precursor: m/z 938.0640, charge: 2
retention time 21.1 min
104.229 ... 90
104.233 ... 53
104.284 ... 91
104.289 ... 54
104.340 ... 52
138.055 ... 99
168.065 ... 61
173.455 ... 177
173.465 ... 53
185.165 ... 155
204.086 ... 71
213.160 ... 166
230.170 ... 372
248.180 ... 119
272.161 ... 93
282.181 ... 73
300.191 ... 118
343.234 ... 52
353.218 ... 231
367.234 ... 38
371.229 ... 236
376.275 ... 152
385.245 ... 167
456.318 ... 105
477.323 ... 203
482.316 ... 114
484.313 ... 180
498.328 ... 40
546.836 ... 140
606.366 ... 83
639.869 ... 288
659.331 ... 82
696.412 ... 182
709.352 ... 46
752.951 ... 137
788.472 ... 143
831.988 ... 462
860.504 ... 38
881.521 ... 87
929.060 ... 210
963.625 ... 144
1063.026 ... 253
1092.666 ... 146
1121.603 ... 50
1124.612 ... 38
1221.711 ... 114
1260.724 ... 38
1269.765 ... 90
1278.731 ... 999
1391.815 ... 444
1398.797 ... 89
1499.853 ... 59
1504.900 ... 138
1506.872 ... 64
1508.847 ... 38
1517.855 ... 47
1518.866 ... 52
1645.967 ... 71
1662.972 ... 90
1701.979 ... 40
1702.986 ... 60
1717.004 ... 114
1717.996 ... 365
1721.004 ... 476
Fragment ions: y1 376.275, y2 477.323, y3 606.366, y4 963.625, y5 1092.666, y6 1221.711, y7 1278.731, y7++ 639.869, y8 1391.815, y8++ 696.412, y9 1504.900, y9++ 752.951, y10++ 788.472, y11 1662.972, y11++ 831.988, y12++ 881.521, b2 213.160, b3 300.191, b4 371.229, b5 484.313, b10 1269.765, b11 1398.797, b12 1499.853, y7-H2O 1260.724, b3-H2O 282.181, b4-H2O 353.218, a2 185.165, a4 343.234, a5 456.318, prec-H2O++ 929.060, internal SAL 272.161, internal SALI 385.245, cleaved tag 230.170
Candidates:
  LVSALIGEEK(+229.16)ETK(+229.16) [99%]
Calculated mass: 1874.1130 Da
Precursor error: +0.2 ppm
Explained intensity: 67%
Protein: A-kinase anchor protein 4 (AKAP4, Q5JQC9)
Protein's organism: Homo sapiens
Residues whose order the peaks leave open: none

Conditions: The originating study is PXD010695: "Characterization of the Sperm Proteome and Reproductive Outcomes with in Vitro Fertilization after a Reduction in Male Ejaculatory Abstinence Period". The sample analysed here came from Homo sapiens. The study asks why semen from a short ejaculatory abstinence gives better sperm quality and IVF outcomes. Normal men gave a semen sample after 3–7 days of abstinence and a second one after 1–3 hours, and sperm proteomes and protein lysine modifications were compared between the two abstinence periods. Sample conditions: material: sperm from semen; clinical group: normal. Protease for the digest: trypsin. The mass spectrometer used was Orbitrap Fusion, with HCD as the fragmentation method.